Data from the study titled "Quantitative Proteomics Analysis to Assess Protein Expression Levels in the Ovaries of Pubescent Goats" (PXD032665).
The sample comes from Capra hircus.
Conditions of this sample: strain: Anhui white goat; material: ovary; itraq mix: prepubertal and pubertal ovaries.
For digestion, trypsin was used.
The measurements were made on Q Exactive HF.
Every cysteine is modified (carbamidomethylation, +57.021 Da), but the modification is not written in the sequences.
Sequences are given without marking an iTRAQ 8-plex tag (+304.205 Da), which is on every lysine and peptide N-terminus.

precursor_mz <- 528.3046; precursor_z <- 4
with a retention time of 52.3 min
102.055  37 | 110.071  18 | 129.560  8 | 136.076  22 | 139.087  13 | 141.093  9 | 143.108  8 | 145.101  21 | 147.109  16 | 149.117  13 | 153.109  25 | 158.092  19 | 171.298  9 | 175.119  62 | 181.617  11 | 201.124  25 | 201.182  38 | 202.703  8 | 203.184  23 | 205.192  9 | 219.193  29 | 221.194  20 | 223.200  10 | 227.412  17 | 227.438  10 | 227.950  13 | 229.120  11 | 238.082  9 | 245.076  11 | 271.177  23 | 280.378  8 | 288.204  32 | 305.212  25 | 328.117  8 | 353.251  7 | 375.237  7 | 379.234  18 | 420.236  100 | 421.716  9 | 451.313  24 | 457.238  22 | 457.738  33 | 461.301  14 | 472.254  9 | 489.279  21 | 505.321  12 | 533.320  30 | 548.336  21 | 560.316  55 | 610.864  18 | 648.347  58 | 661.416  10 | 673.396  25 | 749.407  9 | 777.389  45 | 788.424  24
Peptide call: DIDEIKDLANSLR (firm, 99%)
PTMs: only the fixed ones; Chemical formula: C77[13C]14H156N24[15N]2O30; Bonds covered: 12 of 12; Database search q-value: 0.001; Neutral mass: 2109.189 Da; Stretches of unproven order: none
Annotated peaks:
175.119  y1 +R
288.204  y2 +L
375.237  y3 +S
489.279  y4 +N
560.316  y5 +A
673.396  y6 +L
788.424  y7 +D
610.864  y8²⁺ +K
420.236  b1 +D
533.320  b2 +I
648.347  b3 +D
777.389  b4 +E
158.092  y1-NH3
271.177  y2-NH3
472.254  y4-NH3
505.321  a2
201.124  SL internal
229.120  ID internal
245.076  DE internal
548.336  KD internal
661.416  IKD internal
102.055  immonium E
305.212  cleaved tag